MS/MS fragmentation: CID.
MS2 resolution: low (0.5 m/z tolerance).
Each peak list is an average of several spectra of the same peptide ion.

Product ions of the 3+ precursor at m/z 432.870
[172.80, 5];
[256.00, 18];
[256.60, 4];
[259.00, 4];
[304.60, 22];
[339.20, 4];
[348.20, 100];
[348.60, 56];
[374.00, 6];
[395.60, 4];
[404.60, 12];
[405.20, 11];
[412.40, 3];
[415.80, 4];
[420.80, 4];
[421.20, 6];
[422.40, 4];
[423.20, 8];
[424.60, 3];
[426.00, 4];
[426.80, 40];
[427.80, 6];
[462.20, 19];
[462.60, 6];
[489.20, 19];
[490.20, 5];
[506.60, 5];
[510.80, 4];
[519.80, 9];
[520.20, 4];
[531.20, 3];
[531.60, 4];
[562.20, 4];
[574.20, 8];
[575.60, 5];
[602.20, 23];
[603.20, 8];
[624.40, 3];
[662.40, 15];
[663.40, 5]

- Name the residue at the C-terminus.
  R (arginine).

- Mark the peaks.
  y4²⁺ 256.00
y5²⁺ +P 304.60
y6²⁺ +S 348.20
y7²⁺ +L 404.60
y9²⁺ +DD 519.80
b2 +E(pyro)F 259.00
b5 +DDL 602.20
b8²⁺ or y8²⁺ 462.20
precursor-H2O³⁺ 426.80
b5+i 603.20

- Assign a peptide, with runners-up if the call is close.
  #1 E(pyro)FDDLSPHAQR	99%

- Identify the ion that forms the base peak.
  The peak at m/z 348.20 is the ion y6²⁺, which here means the last 6 residues (SPHAQR), charge 2+.